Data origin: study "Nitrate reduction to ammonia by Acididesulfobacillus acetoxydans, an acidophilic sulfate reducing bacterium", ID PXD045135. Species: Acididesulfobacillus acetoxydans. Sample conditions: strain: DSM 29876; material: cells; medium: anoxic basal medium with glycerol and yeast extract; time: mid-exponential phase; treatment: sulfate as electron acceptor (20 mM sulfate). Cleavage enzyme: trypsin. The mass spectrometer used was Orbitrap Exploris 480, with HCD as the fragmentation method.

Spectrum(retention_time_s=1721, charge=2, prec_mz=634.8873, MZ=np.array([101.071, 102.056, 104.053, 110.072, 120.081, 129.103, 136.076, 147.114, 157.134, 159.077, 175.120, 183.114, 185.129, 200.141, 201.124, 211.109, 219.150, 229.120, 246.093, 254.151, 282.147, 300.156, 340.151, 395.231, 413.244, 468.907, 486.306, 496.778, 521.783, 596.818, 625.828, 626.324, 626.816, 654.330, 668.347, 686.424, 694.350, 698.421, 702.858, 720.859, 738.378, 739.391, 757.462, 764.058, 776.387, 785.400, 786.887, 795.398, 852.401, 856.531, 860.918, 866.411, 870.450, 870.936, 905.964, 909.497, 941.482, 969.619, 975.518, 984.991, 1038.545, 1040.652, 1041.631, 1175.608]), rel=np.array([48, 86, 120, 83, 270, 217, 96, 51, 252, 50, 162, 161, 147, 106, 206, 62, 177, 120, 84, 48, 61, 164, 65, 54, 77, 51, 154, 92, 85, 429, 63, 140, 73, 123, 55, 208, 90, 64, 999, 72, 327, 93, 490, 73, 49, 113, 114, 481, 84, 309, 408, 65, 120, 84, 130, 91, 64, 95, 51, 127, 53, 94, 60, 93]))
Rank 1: EVALVASIPITR [99%]
Calculated monoisotopic mass: 1267.7500 Da
Mass error: +7.9 ppm
Matched intensity: 25%
Cleavages seen: 7 of 11
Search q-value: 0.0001
Taxon: Acididesulfobacillus acetoxydans
Stretches of unproven order: E1-V2, S7-I8, P9-T11
Interpreted peaks:
175.120 → y1
486.306 → y4
686.424 → y6
757.462 → y7
856.531 → y8
969.619 → y9
1040.652 → y10
229.120 → b2
300.156 → b3
413.244 → b4
211.109 → b2-H2O
282.147 → b3-H2O
395.231 → b4-H2O
102.056 → a1
201.124 → a2